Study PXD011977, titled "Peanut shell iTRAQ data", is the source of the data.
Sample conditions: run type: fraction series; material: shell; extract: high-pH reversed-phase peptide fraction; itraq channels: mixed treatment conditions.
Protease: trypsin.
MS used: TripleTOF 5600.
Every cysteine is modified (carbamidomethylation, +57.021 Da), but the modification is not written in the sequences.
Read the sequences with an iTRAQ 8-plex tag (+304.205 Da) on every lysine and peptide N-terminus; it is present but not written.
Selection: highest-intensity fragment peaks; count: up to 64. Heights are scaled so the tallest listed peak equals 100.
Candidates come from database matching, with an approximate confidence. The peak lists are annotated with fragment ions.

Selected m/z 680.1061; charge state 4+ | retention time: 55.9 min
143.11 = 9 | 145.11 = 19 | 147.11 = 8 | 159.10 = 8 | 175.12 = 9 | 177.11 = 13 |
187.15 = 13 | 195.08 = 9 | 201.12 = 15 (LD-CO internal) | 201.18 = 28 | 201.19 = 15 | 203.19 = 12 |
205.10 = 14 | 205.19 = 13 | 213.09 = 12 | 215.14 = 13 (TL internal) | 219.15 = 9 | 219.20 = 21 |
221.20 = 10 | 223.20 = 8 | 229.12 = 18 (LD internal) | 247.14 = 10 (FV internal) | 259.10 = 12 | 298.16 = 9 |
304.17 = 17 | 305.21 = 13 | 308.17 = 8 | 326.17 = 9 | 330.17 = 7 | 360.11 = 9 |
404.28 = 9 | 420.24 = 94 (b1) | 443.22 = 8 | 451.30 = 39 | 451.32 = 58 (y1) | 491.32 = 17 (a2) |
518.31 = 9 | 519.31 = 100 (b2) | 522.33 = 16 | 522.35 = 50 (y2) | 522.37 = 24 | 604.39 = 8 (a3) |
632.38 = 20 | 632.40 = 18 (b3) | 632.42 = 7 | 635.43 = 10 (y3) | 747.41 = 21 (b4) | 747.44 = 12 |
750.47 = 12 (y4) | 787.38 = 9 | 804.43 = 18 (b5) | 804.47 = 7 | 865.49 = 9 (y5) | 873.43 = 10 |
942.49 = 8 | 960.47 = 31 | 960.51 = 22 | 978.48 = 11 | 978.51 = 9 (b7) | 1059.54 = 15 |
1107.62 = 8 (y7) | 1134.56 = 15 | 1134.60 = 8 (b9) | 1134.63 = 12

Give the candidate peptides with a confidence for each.
#1 DVLDGSSVGFVETLEN[+0.9840]DLAK, 95%

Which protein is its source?
2,3-bisphosphoglycerate-independent phosphoglycerate mutase (Ahy_A04g018609, A0A445DE35), residues 172 to 191.

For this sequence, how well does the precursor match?
Compared with the calculated m/z (680.1140), the error amounts to -11.6 ppm.

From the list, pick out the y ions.
y1, y2, y3, y4, y5 and y7.